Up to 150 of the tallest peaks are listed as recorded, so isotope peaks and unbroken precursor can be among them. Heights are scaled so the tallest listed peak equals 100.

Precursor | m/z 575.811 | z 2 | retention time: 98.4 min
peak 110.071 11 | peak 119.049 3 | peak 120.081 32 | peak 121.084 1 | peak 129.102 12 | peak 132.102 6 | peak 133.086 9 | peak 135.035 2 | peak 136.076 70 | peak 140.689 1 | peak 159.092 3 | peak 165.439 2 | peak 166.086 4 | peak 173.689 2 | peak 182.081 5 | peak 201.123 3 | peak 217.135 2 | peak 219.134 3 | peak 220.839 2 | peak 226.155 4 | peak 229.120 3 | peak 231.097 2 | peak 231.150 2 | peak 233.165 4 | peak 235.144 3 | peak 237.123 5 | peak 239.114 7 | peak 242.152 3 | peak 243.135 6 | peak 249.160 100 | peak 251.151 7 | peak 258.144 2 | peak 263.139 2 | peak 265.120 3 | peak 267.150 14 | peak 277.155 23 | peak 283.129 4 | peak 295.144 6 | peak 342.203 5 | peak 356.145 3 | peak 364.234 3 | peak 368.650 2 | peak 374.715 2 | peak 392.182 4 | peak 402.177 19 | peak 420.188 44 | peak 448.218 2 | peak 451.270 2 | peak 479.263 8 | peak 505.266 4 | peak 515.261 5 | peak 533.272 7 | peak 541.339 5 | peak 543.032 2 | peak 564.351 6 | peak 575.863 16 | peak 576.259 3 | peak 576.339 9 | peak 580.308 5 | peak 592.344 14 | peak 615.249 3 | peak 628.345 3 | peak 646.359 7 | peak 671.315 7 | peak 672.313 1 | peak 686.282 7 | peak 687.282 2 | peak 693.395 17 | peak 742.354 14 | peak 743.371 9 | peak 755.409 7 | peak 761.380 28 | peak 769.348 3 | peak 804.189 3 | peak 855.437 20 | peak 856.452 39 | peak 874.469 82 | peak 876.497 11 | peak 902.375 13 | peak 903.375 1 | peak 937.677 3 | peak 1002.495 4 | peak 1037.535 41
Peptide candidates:
1. IYLDIIHTY (99%)
Modifications: none | Theoretical neutral mass: 1149.6070 Da | Share of listed intensity explained: 63% | Bonds covered: 8 of 8 | Protein: Alpha-1,6-mannosylglycoprotein 6-beta-N-acetylglucosaminyltransferase A (MGAT5, Q09328) | Measured neutral mass: 1149.607 Da
Marked peaks:
| m/z | ion |
|---|---|
| 110.071 | Imm-H |
| 136.076 | Imm-Y |
| 182.081 | y1 |
| 201.123 | int. LD-CO |
| 229.120 | int. LD |
| 239.114 | int. HT |
| 249.160 | a2 |
| 251.151 | int. IH |
| 265.120 | y2-H2O |
| 277.155 | b2 |
| 283.129 | y2 |
| 342.203 | int. LDI |
| 364.234 | int. IIH |
| 392.182 | int. YLD |
| 402.177 | y3-H2O |
| 420.188 | y3 |
| 479.263 | int. DIIH |
| 505.266 | b4 |
| 515.261 | y4-H2O |
| 533.272 | y4 |
| 628.345 | y5-H2O |
| 646.359 | y5 |
| 743.371 | y6-H2O |
| 761.380 | y6 |
| 856.452 | y7-H2O |
| 874.469 | y7 |
| 1037.535 | y8 |

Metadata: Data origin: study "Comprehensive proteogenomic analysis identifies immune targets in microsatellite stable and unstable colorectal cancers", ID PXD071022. The sample analysed here came from Homo sapiens. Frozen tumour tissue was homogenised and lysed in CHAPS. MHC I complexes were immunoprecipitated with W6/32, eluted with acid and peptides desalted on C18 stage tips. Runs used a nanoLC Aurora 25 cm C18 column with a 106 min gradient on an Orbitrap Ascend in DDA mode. Sample conditions: material: primary tumor tissue (large intestine); clinical group: colorectal adenocarcinoma; extract: HLA class I peptides (W6/32 immunoprecipitation). Note that the peptides were measured with no protease digestion. Instrument of acquisition: Orbitrap Ascend.